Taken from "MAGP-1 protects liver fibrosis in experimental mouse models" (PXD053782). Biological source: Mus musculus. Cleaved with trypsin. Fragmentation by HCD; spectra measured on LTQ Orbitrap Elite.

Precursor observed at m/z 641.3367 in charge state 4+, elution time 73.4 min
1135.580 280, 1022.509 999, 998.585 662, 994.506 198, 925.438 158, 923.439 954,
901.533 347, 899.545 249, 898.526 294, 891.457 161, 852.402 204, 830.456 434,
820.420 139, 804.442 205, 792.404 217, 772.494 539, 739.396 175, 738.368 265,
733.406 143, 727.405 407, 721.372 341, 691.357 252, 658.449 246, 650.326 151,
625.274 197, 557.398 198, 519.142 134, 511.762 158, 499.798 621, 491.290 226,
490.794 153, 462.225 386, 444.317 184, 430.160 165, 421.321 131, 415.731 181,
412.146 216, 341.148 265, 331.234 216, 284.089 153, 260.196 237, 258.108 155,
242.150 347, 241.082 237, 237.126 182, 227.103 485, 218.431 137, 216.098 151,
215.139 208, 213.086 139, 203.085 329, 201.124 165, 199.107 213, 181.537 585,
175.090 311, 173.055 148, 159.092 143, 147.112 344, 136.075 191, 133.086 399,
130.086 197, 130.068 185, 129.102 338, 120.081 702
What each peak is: 147.112 y1 +K; 260.196 y2 +L; 331.234 y3 +A; 444.317 y4 +L; 557.398 y5 +L; 658.449 y6 +T; 772.494 y7 +N; 901.533 y8 +E; 998.585 y9 +P; 499.798 y9^2; 203.085 b2 +MA; 625.274 b6; 738.368 b7 +I; 852.402 b8 +N; 923.439 b9 +A; 462.225 b9^2; 1022.509 b10 +V; 511.762 b10^2; 1135.580 b11 +L; 129.102 y1-18; 130.086 y1-17; 490.794 y9-18^2; 491.290 y9-17^2; 175.090 a2; 994.506 a10; 173.055 internal-GD; 199.107 internal-PE-28; 213.086 internal-DP; 215.139 internal-TL; 216.098 internal-NT; 227.103 internal-PE; 242.150 internal-LQ; 258.108 internal-QE; 341.148 internal-PEN
First choice: MAAVDHINAVLQEGDPENTLLALK [confident, 99%]
Mods: none
Theoretical neutral mass: 2561.3159 Da
Intensity explained: 60%
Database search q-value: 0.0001
Protein: Ras GTPase-activating-like protein IQGAP2 (Iqgap2, Q3UQ44)
Position in protein: 304-327
Protein's organism: Mus musculus
Neutral mass: 2561.318 Da
Order taken from the database: M1-A2, A3-H6, Q12-D15